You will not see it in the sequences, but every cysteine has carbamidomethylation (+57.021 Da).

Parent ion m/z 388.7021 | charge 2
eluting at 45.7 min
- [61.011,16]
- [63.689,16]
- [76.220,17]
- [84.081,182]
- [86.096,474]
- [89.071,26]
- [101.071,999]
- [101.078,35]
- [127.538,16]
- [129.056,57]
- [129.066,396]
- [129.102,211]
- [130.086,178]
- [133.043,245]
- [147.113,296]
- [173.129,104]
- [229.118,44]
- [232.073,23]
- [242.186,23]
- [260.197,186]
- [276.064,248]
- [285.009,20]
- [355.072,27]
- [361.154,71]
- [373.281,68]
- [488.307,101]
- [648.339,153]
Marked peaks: y1 = 147.113; y2 = 260.197; y3 = 373.281; y4 = 488.307; y5 = 648.339; b2 = 129.066; y1-H2O = 129.102; y1-NH3 = 130.086; y2-H2O = 242.186; a2 = 101.071; int(DI) = 229.118; int(AC) = 232.073; int(CD) = 276.064; imm K-NH3 = 84.081; imm L/I = 86.096; imm C(cam) = 133.043
Possible identities: {"GACDILK": 0.50, "GACDLLK": 0.50}
The I/L forms fit the peaks equally well.
Precursor neutral mass: 775.390 Da

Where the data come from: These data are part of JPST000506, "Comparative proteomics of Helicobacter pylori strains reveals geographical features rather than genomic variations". Bacterial cell lysates digested with trypsin, with phosphopeptide analysis; LC-MS/MS on Q Exactive and TripleTOF 5600 instruments. Experimental condition: organism: Helicobacter pylori. The protease here was trypsin.